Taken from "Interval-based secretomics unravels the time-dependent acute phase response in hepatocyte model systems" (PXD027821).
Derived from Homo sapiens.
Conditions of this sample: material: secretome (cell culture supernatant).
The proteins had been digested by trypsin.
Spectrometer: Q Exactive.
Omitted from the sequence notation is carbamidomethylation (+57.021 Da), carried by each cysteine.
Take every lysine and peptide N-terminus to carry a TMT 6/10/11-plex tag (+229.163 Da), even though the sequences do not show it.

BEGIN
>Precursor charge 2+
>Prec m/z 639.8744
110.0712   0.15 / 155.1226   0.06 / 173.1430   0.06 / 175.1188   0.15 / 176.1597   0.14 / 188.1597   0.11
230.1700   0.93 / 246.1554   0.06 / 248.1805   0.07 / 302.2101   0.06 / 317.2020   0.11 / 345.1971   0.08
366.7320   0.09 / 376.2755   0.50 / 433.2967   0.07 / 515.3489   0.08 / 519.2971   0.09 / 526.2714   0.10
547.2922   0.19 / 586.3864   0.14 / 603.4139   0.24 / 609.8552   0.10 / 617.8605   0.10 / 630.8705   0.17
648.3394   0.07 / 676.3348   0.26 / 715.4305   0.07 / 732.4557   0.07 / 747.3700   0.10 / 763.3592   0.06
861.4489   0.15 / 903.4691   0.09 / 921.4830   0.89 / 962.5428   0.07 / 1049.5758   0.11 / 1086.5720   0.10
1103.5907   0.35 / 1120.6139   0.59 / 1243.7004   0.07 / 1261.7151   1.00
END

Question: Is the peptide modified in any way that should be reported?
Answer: No, none to report.

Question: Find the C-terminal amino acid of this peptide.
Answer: Lysine, symbol K.

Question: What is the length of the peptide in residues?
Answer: The peptide is 7 residues long.

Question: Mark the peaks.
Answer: 230.1700: whole tag; 317.2020: b1; 366.7320: y4²⁺; 376.2755: y1; 515.3489: y2-NH3; 519.2971: a3; 547.2922: b3; 586.3864: y3-NH3; 603.4139: y3; 630.8705: p-H2O²⁺; 648.3394: a4; 676.3348: b4; 715.4305: y4-NH3; 732.4557: y4; 747.3700: b5; 903.4691: b6; 962.5428: y6

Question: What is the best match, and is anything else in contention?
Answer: STEEARK, high, 95%

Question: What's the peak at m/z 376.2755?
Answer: m/z: 376.2755 | Ion: y1 | Description: the last residue (K), charge 1+